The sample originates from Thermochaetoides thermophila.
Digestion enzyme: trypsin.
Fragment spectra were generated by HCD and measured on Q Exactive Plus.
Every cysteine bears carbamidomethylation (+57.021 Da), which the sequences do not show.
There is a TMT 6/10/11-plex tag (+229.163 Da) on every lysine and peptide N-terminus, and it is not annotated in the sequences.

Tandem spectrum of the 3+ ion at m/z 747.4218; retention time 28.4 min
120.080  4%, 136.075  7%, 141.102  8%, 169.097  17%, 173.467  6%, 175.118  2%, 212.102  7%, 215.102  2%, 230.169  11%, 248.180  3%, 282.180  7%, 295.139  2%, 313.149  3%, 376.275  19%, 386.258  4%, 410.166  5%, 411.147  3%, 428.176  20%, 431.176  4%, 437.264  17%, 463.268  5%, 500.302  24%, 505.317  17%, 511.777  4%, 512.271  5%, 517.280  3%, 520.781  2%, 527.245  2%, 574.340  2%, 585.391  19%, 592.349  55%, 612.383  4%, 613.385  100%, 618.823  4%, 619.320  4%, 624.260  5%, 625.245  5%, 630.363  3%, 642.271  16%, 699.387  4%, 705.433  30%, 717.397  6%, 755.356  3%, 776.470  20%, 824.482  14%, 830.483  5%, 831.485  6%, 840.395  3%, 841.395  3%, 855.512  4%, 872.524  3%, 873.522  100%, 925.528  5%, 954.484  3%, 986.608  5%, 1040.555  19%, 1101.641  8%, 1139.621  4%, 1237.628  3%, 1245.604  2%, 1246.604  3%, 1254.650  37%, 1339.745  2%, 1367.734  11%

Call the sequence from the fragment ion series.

The precursor m/z of 747.4218 at charge 3+ translates to a neutral mass of 2239.244 Da.

y-ion ladder, read starting at the C-terminus, from H2O plus a proton (19.018):
y1 376.275: +357.257 = K(+229.16)
y2 505.317: +129.042 = E
y3 592.349: +87.032 = S
y4 705.433: +113.084 = L/I
y5 776.470: +71.037 = A
y6 873.522: +97.052 = P
y7 986.608: +113.086 = L/I
y8 1101.641: +115.033 = D
The last y ion falls 1138.61 short of MH+, which corresponds to an open gap

b series, read from the N-terminus, beginning at a proton (1.007):
b 386.258: +385.251 = a gap (could be R, or G + V, after taking off the terminal +229.16, in either order)
b 500.302: +114.044 = N
b 613.385: +113.083 = L/I
b 824.482: +211.097 = a gap (could be N + P, in either order)
b 925.528: +101.046 = T
b 1040.555: +115.027 = D
b 1139.621: +99.066 = V
b 1254.650: +115.029 = D
b 1367.734: +113.084 = L/I

From these steps alone: <gap 385.251>NL<gap 211.097>TDVDLPALSEK. Read L as L or I.

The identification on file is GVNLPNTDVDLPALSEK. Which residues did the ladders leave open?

385.251 = [TMT6plex]-GV (calculated 385.253)
211.097 = PN (calculated 211.096)
The whole peptide comes to 2239.247 Da, against 2239.244 measured.

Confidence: confident
Peaks accounted for: 376.275 -> y1 | 505.317 -> y2 | 592.349 -> y3 | 705.433 -> y4 | 776.470 -> y5 | 873.522 -> y6 | 437.264 -> y6²⁺ | 986.608 -> y7 | 1101.641 -> y8 | 386.258 -> b2 | 500.302 -> b3 | 613.385 -> b4 | 824.482 -> b6 | 925.528 -> b7 | 1040.555 -> b8 | 1139.621 -> b9 | 1254.650 -> b10 | 1367.734 -> b11 | 574.340 -> y3-H2O | 855.512 -> y6-H2O | 1237.628 -> b10-NH3 | 585.391 -> a4 | 1339.745 -> a11 | 141.102 -> int PA-CO | 169.097 -> int PA | 212.102 -> int PN | 215.102 -> int DV | 282.180 -> int LPA | 295.139 -> int PNT-H2O | 313.149 -> int PNT | 428.176 -> int PNTD | 431.176 -> int TDVD | 527.245 -> int PNTDV | 642.271 -> int PNTDVD | 230.169 -> tag ion